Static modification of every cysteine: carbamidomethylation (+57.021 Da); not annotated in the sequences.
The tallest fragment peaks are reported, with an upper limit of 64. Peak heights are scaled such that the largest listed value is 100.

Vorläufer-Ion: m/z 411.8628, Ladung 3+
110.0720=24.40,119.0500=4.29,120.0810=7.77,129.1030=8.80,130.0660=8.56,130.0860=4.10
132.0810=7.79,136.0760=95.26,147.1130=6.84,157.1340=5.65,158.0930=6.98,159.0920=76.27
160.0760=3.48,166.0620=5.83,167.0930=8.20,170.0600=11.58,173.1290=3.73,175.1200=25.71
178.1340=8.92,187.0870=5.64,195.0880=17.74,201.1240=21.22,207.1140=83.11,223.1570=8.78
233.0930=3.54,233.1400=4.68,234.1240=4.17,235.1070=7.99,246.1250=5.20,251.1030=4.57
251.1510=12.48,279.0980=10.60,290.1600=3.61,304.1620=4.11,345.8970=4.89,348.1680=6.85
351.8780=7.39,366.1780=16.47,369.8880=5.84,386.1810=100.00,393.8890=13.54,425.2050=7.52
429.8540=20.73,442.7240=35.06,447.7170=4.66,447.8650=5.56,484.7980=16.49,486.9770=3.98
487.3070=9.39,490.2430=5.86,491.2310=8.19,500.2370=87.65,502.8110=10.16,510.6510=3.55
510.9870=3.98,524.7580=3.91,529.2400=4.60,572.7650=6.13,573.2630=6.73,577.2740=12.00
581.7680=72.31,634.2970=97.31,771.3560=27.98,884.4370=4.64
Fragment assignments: 175.1200 y(1), 304.1620 y(2), 490.2430 y(3), 577.2740 y(4), 634.2970 y(5), 771.3560 y(6), 386.1810 y(6)++, 884.4370 y(7), 442.7240 y(7)++, 500.2370 y(8)++, 581.7680 y(9)++, 235.1070 b(2), 158.0930 y(1)-NH3, 491.2310 y(8)-H2O++, 572.7650 y(9)-H2O++, 207.1140 a(2), 167.0930 int. HG-CO, 195.0880 int. HG, 223.1570 int. LH-CO, 251.1030 int. YD-CO, 251.1510 int. LH, 279.0980 int. YD, 366.1780 int. DLH, 529.2400 int. YDLH, 110.0720 imm(H), 136.0760 imm(Y), 159.0920 imm(W), 573.2630 y(9)-H2O++ M+1
Sequences that fit:
* AYDLHGSWER | almost certain
Mods: none | Explained intensity: 77% | Bond coverage: 9 of 9 | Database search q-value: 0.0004 | Observed mass: 1232.567 Da

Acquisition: Taxonomy: Mytilus galloprovincialis. The digesting enzyme was trypsin. Acquired on LTQ Orbitrap Velos.